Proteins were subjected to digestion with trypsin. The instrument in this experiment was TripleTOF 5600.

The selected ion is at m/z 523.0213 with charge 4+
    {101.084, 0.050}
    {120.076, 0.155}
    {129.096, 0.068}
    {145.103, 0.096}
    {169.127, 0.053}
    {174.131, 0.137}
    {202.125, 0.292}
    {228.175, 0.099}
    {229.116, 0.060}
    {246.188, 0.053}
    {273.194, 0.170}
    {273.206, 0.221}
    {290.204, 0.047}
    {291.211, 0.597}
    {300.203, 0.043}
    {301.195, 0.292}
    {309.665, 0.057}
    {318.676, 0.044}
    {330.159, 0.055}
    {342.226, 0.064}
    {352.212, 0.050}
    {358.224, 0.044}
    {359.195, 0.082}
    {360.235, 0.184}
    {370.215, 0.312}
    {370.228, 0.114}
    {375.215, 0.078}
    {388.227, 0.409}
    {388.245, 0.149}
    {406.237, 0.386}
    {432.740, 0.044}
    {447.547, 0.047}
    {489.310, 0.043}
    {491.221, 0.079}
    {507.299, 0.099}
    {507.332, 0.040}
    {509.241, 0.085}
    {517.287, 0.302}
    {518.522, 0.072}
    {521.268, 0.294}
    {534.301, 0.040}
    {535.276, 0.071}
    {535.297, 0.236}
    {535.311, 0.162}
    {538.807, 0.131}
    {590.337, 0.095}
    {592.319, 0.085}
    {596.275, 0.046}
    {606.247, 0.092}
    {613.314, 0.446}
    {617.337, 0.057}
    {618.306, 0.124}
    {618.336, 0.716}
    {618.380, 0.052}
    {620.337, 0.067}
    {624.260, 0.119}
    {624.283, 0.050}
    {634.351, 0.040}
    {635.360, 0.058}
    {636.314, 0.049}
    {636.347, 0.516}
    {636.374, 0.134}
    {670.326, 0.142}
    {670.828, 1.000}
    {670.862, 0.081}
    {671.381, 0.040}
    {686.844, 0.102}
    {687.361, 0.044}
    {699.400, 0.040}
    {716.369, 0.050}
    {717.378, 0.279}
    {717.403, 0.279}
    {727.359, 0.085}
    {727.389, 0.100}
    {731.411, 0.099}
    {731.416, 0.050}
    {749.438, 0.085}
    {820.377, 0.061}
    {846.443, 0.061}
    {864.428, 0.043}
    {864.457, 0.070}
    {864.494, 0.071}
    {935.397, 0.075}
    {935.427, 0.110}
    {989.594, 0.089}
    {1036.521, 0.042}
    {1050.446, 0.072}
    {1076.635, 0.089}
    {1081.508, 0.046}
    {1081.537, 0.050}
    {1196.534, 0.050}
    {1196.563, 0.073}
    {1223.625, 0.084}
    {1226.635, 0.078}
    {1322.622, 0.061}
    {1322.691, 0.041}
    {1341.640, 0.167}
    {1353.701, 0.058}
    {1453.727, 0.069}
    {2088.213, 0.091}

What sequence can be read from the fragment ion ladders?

Precursor m/z 523.0213, charge 4+, neutral mass 2088.056 Da.

From a start of water plus a proton (19.018), the y ions read from the C-terminal end:
y1 291.211: +272.193 = K(+144.10)
y2 406.237: +115.026 = D
y3 521.268: +115.031 = D
y4 620.337: +99.069 = V
y5 717.378: +97.041 = P
y6 989.594: +272.216 = K(+144.10)
y7 1076.635: +87.041 = S
y ion 1453.727: +377.092 = a stretch of undetermined residues
Remainder from the last y ion to MH+: 635.34 = a stretch of undetermined residues

b series, N-terminal residue first, counted from a proton (1.007):
b ion 301.195: +300.188 = a gap that may be R, or G + V, after taking off the terminal +144.10 (this step gives no order)
b ion 388.227: +87.032 = S
b ion 535.297: +147.070 = F
b ion 636.347: +101.050 = T
b ion 749.438: +113.091 = L/I
b ion 864.457: +115.019 = D

Between the cleavages of b 864.457 and y 1076.635, by the precursor mass: 148.98 = C(+45.99)

So far the sequence reads [300.188 Da]SFTLDC(+45.99)SK(+144.10)PVDDK(+144.10), with masses in place of the unread parts. L = Leu or Ile.

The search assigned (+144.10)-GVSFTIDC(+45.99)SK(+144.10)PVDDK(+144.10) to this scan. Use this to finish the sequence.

300.188 Da is (+144.10)-GV, whose residues add up to 300.192.
Its calculated mass is 2088.060 Da, and the precursor gives 2088.056.

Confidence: 99%
Marked peaks:
229.116  int(ID)
273.206  a2
291.211  y1
301.195  b2
359.195  y5++
360.235  a3
370.215  b3-H2O
388.227  b3
406.237  y2
447.547  y9+++
517.287  b4-H2O
518.522  p-H2O++++
521.268  y3
535.297  b4
538.807  y7++
613.314  y8++
618.336  b5-H2O
620.337  y4
624.260  int(DC(+45.99)SK(+144.10))
636.347  b5
670.828  y9++
686.844  b10++
717.378  y5
727.359  y10++
731.416  b6-H2O
749.438  b6
846.443  b7-H2O
864.457  b7
989.594  y6
1076.635  y7
1322.622  y9-H2O
1453.727  y10